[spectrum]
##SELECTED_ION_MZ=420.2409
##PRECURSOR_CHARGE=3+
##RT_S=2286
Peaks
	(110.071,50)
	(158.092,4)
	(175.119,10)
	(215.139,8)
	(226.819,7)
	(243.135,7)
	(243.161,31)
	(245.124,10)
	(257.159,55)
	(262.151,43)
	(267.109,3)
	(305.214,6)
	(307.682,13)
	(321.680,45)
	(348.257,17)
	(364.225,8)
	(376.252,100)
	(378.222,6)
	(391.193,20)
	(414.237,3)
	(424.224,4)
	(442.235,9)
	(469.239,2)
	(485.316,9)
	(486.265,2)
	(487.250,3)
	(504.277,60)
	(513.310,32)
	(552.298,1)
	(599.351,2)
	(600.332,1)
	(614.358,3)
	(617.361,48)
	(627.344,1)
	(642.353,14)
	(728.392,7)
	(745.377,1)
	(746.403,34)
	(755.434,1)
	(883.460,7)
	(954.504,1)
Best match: (tmtpro)-AHEILESR (confidence 0.99)
Mods: a TMTpro tag on the N-terminus
Elemental formula: C48[13C]7H92N14[15N]2O17
Cleavages seen: 7 of 7
Peaks accounted for: 110.071 is imm H, 158.092 is y(1)-NH3+, 175.119 is y(1)+, 215.139 is int(EI-CO), 243.135 is int(EI), 245.124 is y(2)-NH3+, 257.159 is b(2)++, 262.151 is y(2)+, 267.109 is int(HE), 305.214 is whole tag, 321.680 is b(3)++, 348.257 is a(1)+, 376.252 is b(1)+, 378.222 is b(4)++, 391.193 is y(3)+, 414.237 is precursor-H2O+++, 442.235 is y(7)++, 485.316 is a(2)+, 486.265 is y(4)-H2O+, 487.250 is y(4)-NH3+, 504.277 is y(4)+, 513.310 is b(2)+, 599.351 is y(5)-H2O+, 600.332 is y(5)-NH3+, 614.358 is a(3)+, 617.361 is y(5)+, 642.353 is b(3)+, 728.392 is y(6)-H2O+, 746.403 is y(6)+, 755.434 is b(4)+, 883.460 is y(7)+

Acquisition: The protease here was trypsin. The measurements were made on Orbitrap Fusion Lumos.